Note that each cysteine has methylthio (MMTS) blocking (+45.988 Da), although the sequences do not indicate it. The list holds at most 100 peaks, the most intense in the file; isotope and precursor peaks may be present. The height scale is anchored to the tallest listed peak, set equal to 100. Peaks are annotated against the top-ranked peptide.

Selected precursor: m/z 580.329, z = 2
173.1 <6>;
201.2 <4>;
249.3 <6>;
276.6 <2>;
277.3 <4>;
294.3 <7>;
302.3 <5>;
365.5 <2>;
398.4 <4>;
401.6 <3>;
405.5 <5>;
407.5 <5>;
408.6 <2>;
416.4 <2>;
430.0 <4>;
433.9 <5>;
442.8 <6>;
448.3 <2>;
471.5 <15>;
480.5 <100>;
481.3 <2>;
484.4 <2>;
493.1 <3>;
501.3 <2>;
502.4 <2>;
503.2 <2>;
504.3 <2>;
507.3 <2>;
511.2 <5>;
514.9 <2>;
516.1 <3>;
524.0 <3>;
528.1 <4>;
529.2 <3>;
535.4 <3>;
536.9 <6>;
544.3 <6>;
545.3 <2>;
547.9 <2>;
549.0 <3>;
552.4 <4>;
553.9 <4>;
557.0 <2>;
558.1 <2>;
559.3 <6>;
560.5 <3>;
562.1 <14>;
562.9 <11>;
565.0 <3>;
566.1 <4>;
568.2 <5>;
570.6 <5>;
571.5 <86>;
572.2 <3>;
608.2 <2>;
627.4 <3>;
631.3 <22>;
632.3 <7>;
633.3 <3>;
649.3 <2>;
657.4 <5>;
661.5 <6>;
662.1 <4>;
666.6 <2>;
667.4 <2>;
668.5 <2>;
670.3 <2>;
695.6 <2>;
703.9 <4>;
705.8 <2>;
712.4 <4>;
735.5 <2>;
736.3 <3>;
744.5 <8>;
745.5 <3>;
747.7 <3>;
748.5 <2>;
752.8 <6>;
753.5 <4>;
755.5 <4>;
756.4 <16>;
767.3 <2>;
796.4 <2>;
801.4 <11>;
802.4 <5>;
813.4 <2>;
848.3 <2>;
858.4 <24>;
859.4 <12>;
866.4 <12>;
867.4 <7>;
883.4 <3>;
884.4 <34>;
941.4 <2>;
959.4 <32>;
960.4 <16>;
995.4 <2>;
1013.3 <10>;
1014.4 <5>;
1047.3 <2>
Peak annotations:
480.5 y9++
571.5 precursor-H2O++
959.4 y9
858.4 y8
631.3 y5
960.4 y9 M+1
471.5 y9-H2O++
859.4 y8 M+1
866.4 b9
801.4 y7
744.5 y6
867.4 b9 M+1
632.3 y5 M+1
544.3 y4
173.1 a2
302.3 b3
802.4 y7 M+1
511.2 b6-H2O
201.2 b2
753.5 b8
745.5 y6 M+1
501.3 a6
545.3 y4 M+1
Suggested sequence: SLTGGISHLFK
Confidence: near certain
Lower-ranked matches: -
Modifications: none; Chemical formula: C53H86N14O15; Calculated monoisotopic mass: 1158.6397 Da; Cleavages seen: 8 of 10; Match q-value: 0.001; Measured neutral mass: 1158.643 Da

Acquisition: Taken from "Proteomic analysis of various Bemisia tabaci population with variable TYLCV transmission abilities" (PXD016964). The analysed material came from Bemisia tabaci. Enzyme used for proteolysis: trypsin. Measurements were performed with LTQ Orbitrap Velos as the instrument. The fragment scans are low resolution (about ±0.5 m/z).